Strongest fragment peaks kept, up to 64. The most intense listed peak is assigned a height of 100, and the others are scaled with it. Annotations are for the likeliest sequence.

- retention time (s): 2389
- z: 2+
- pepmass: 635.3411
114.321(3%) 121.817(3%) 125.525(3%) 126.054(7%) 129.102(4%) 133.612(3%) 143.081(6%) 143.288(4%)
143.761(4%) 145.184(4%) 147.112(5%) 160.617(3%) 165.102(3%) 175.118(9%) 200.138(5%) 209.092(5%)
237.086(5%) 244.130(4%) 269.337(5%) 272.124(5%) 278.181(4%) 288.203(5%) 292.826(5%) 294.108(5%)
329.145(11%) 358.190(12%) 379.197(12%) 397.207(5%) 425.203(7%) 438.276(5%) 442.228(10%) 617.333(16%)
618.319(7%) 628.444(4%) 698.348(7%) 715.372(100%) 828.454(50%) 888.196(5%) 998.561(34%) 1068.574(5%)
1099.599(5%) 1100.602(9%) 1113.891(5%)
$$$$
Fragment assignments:
  143.081 a1
  175.118 y1
  244.130 a2
  272.124 b2
  288.203 y2
  329.145 b3
  358.190 y6²⁺
  425.203 b4-NH3
  442.228 b4
  618.319 y5
  698.348 y6-NH3
  715.372 y6
  828.454 y7
  998.561 y9
  1099.599 y10
Proposed peptide: (ac)-QTGILPNSELR
Match probability: 90%
Next best: none in contention
Chemical formula: C54H92N16O19 | Backbone bonds with an ion: 8 of 10 | Protein: SusC-like TonB-dependent receptor (Fjoh_0403, A5FMY7) | Taxon: Flavobacterium johnsoniae | Neutral mass: 1268.668 Da | Order not shown by the fragments: N7-E9

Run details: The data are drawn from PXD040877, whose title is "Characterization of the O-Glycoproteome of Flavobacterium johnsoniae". The biological material was derived from Flavobacterium johnsoniae UW101. Enzyme: trypsin. The instrument in this experiment was Orbitrap Fusion Lumos.